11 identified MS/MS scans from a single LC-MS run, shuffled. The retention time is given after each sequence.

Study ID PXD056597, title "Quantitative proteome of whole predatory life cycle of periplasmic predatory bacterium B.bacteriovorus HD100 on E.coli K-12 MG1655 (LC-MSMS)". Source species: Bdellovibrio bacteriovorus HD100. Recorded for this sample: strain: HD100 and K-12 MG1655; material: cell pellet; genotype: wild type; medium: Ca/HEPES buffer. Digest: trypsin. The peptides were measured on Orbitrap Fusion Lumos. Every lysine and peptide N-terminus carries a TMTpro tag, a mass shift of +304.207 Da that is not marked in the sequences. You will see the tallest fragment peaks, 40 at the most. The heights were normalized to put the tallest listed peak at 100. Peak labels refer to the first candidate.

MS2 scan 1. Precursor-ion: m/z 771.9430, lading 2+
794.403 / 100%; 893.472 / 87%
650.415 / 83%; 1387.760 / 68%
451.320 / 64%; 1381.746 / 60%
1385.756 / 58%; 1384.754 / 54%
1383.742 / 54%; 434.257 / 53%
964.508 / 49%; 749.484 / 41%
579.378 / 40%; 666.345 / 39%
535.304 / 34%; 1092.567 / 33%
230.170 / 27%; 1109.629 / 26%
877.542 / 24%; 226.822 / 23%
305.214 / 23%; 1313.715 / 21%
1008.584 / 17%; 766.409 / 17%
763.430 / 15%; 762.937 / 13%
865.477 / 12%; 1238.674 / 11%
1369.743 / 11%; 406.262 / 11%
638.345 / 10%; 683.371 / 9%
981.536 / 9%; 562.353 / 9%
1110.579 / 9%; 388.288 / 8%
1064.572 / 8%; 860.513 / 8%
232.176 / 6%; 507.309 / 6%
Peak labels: 451.320 (y1 +K) | 579.378 (y2 +Q) | 650.415 (y3 +A) | 749.484 (y4 +V) | 877.542 (y5 +Q) | 1008.584 (y6 +M) | 1109.629 (y7 +T) | 434.257 (b1 +E) | 535.304 (b2 +T) | 666.345 (b3 +M) | 794.403 (b4 +Q) | 893.472 (b5 +V) | 964.508 (b6 +A) | 1092.567 (b7 +Q) | 562.353 (y2-NH3) | 860.513 (y5-NH3) | 406.262 (a1) | 507.309 (a2) | 638.345 (a3) | 766.409 (a4) | 865.477 (a5) | 1064.572 (a7) | 762.937 (precursor-H2O 2+) | 763.430 (precursor-NH3 2+) | 305.214 (tag ion)
Potential peptides:
1) ETMQVAQK [0.99]
Recorded at 46.9 min

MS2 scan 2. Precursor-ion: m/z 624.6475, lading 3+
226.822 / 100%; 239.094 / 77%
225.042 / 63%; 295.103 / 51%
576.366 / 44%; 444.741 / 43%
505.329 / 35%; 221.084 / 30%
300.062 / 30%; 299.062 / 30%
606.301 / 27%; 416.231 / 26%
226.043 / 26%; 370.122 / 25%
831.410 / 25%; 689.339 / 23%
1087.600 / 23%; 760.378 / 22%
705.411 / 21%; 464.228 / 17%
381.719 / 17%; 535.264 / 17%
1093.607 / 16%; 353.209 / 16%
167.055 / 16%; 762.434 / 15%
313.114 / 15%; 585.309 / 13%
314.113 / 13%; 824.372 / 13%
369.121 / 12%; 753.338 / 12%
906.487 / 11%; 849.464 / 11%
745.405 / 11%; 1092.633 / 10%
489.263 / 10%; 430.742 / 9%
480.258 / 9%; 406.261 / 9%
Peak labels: 464.228 (y4) | 535.264 (y5 +A) | 606.301 (y6 +A) | 753.338 (y7 +M(+15.99)) | 824.372 (y8 +A) | 406.261 (b1 +T) | 505.329 (b2 +V) | 576.366 (b3 +A) | 705.411 (b4 +E) | 762.434 (b5 +G) | 849.464 (b6 +S) | 906.487 (b7 +G) | 689.339 (y7-CH4SO) | 760.378 (y8-CH4SO) | 831.410 (y9-CH4SO)
Potential peptides:
1) TVAEGSGAAAM(+15.99)AAAMSR [0.99]
Recorded at 48.3 min

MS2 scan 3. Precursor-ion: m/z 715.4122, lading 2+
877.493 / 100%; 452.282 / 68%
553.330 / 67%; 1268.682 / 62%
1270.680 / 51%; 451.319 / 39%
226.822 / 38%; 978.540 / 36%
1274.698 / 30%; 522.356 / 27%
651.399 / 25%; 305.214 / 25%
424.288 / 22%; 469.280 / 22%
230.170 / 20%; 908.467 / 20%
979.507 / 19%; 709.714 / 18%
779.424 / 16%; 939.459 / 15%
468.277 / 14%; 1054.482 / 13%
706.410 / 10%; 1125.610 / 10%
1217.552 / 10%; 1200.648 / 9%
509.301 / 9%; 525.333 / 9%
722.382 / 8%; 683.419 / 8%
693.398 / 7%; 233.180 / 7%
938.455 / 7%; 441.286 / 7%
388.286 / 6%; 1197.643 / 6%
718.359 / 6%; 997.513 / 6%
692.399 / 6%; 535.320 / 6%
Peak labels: 451.319 (y1 +K) | 522.356 (y2 +A) | 651.399 (y3 +E) | 877.493 (y5 +PE) | 978.540 (y6 +T) | 452.282 (b1 +F) | 553.330 (b2 +T) | 779.424 (b4 +PE) | 908.467 (b5 +E) | 979.507 (b6 +A) | 535.320 (b2-H2O) | 424.288 (a1) | 525.333 (a2) | 706.410 (precursor-H2O 2+) | 305.214 (tag ion)
Potential peptides:
1) FTPEEAK [0.98]
Recorded at 54.5 min

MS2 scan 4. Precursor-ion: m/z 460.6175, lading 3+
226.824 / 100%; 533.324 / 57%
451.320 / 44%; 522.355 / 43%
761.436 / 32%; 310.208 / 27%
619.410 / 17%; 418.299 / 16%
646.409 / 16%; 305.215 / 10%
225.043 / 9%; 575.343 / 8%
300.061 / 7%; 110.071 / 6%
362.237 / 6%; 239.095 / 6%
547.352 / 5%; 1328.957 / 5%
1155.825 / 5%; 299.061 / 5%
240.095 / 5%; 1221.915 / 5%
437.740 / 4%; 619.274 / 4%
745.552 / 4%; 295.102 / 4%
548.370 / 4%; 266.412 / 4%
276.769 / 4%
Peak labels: 451.320 (y1 +K) | 522.355 (y2 +A) | 619.410 (y3 +P) | 310.208 (y3 2+) | 418.299 (b1 +I) | 533.324 (b2 +D) | 646.409 (b3 +I) | 761.436 (b4 +D) | 305.215 (tag ion)
Potential peptides:
1) IDIDPAK [0.99]
Recorded at 63.0 min

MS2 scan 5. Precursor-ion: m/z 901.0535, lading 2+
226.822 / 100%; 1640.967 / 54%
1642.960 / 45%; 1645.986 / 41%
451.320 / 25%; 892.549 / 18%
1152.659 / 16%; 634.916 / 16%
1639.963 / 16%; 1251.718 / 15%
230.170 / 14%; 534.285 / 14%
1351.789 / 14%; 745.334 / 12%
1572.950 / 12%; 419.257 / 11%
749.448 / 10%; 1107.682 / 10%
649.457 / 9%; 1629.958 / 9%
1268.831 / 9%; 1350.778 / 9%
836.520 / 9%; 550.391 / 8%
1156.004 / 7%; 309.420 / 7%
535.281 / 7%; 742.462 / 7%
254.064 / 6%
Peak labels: 451.320 (y1 +K) | 550.391 (y2 +V) | 649.457 (y3 +V) | 419.257 (b1 +N) | 534.285 (b2 +D) | 1152.659 (b5 +KGE) | 1251.718 (b6 +V) | 1350.778 (b7 +V) | 1351.789 (b7 iso1)
Potential peptides:
1) NDKGEVVK [0.98]
Recorded at 43.5 min

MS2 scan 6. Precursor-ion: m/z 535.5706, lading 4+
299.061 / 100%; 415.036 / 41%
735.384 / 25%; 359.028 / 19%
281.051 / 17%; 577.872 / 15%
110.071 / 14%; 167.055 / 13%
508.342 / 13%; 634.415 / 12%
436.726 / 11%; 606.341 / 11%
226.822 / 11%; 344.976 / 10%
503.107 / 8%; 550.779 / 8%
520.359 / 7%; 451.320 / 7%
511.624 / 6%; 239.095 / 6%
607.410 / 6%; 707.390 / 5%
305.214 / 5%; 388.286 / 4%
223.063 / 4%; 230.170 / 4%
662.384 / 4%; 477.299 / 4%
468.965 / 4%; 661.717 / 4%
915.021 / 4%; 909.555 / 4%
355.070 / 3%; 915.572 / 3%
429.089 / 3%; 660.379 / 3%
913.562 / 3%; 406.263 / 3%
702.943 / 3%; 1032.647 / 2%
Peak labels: 451.320 (y1 +K) | 508.342 (y2 +G) | 607.410 (y3 +V) | 520.359 (y4 2+ +K) | 577.872 (y5 2+ +D) | 634.415 (y6 2+ +L) | 702.943 (y7 2+ +H) | 468.965 (y7 3+) | 406.263 (b1 +T) | 477.299 (b2 +A) | 606.341 (b3 +E) | 735.384 (b4 +E) | 436.726 (b5 2+ +H) | 550.779 (b7 2+ +LD) | 511.624 (b8 3+ +K) | 707.390 (a4) | 110.071 (H immonium) | 305.214 (tag ion)
Potential peptides:
1) TAEEHLDKVGK [0.99]
Recorded at 46.7 min

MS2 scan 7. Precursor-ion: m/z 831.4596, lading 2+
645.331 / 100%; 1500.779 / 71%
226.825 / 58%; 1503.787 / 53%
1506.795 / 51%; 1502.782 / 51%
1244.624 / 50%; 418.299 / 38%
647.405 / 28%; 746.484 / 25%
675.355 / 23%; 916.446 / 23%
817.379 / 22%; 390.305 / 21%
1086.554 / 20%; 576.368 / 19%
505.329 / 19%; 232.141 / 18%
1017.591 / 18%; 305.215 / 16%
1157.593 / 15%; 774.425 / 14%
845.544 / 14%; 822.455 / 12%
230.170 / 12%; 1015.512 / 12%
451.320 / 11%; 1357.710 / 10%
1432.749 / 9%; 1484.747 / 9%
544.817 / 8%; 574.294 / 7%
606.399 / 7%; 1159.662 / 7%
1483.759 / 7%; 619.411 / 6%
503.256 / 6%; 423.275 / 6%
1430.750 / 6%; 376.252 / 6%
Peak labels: 232.141 (y2 +GR) | 503.256 (y5 +AAE) | 574.294 (y6 +A) | 645.331 (y7 +A) | 817.379 (y9 +GD) | 916.446 (y10 +V) | 1015.512 (y11 +V) | 1086.554 (y12 +A) | 1157.593 (y13 +A) | 1244.624 (y14 +S) | 418.299 (b1 +L) | 505.329 (b2 +S) | 576.368 (b3 +A) | 647.405 (b4 +A) | 845.544 (b6 +VV) | 1017.591 (b8 +GD) | 1159.662 (b10 +AA) | 390.305 (a1) | 619.411 (a4) | 822.455 (precursor-H2O 2+) | 305.215 (tag ion)
Potential peptides:
1) LSAAVVGDAAAAEGR [0.99]
Recorded at 62.5 min

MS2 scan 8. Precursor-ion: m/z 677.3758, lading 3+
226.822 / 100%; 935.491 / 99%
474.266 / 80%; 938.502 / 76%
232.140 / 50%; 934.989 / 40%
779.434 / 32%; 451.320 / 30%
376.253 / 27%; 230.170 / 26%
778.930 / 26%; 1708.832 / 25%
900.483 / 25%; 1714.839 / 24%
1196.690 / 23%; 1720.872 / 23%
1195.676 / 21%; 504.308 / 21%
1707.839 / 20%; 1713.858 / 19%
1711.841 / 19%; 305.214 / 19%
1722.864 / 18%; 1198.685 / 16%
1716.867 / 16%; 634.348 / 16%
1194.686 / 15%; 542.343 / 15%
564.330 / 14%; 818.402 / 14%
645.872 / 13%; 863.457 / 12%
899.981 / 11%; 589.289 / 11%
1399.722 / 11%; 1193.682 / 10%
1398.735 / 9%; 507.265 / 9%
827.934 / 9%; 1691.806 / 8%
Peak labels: 232.140 (y2 +GR) | 474.266 (y4 +LE) | 589.289 (y5 +D) | 818.402 (y7 +TQ) | 827.934 (y11 2+) | 376.253 (b1 +A) | 504.308 (b2 +Q) | 542.343 (b4 2+ +FK) | 778.930 (b8 2+) | 899.981 (b10 2+ +LE) | 634.348 (b3-NH3) | 1195.676 (b5-NH3) | 305.214 (tag ion) | 779.434 (b8 2+ iso1)
Potential peptides:
1) AQFKETQDLEGR [0.99]
Recorded at 49.9 min

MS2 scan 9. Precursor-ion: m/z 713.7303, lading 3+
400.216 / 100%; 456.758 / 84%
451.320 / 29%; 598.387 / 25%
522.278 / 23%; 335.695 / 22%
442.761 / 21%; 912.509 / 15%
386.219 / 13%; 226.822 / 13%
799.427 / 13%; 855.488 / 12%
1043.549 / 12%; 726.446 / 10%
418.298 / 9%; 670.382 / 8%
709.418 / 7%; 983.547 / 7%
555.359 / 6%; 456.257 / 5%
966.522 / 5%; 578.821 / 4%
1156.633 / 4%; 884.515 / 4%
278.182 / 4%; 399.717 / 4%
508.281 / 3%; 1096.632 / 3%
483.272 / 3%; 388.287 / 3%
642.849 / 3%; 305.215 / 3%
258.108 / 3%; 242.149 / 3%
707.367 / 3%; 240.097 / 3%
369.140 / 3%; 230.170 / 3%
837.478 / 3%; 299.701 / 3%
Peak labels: 451.320 (y1 +K) | 598.387 (y2 +F) | 299.701 (y2 2+) | 726.446 (y3 +Q) | 855.488 (y4 +E) | 983.547 (y5 +Q) | 1096.632 (y6 +L) | 418.298 (b1 +L) | 555.359 (b2 +H) | 278.182 (b2 2+) | 670.382 (b3 +D) | 335.695 (b3 2+) | 799.427 (b4 +E) | 400.216 (b4 2+) | 912.509 (b5 +L) | 456.758 (b5 2+) | 1043.549 (b6 +M) | 522.278 (b6 2+) | 1156.633 (b7 +L) | 578.821 (b7 2+) | 642.849 (b8 2+ +Q) | 707.367 (b9 2+ +E) | 709.418 (y3-NH3) | 837.478 (y4-H2O) | 966.522 (y5-NH3) | 483.272 (y5-H2O 2+) | 884.515 (a5) | 240.097 (internal QE-H2O) | 242.149 (internal LQ) | 258.108 (internal QE) | 305.215 (tag ion)
Potential peptides:
1) LHDELMLQEQFK [0.99]
Recorded at 71.9 min

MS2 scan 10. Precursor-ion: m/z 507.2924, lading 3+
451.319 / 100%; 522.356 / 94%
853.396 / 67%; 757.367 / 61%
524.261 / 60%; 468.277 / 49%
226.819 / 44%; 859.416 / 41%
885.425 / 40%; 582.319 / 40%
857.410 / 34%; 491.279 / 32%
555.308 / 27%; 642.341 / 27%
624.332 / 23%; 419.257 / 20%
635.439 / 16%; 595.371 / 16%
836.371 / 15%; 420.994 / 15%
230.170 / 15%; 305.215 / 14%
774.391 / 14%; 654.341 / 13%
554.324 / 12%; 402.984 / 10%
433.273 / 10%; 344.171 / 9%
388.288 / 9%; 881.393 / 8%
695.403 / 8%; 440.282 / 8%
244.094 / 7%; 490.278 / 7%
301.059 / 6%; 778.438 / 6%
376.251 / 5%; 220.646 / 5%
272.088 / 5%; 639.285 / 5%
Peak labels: 451.319 (y1 +K) | 522.356 (y2 +A) | 635.439 (y3 +L) | 468.277 (b1 +Y) | 555.308 (b2 +S) | 642.341 (b3 +S) | 757.367 (b4 +D) | 885.425 (b5 +Q) | 624.332 (b3-H2O) | 440.282 (a1) | 244.094 (internal DQ) | 305.215 (tag ion)
Potential peptides:
1) YSSDQLAK [0.99]
Recorded at 49.0 min

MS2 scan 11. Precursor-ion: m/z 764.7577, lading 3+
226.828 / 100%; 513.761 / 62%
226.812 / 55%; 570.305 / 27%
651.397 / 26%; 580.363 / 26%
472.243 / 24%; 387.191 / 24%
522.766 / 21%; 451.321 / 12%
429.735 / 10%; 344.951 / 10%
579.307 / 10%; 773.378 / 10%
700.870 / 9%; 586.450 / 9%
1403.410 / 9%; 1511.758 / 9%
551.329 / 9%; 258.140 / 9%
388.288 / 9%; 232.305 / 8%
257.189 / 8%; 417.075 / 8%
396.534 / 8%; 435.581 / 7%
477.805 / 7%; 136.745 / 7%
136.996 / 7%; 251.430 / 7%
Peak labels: 451.321 (y1 +K) | 580.363 (y2 +E) | 651.397 (y3 +A) | 773.378 (b4) | 387.191 (b4 2+) | 472.243 (b6 2+ +LG) | 522.766 (b7 2+ +T) | 579.307 (b8 2+ +L) | 513.761 (b7-H2O 2+) | 570.305 (b8-H2O 2+)
Potential peptides:
1) HSEDLGTLLEELAEK [0.99]
Recorded at 88.8 min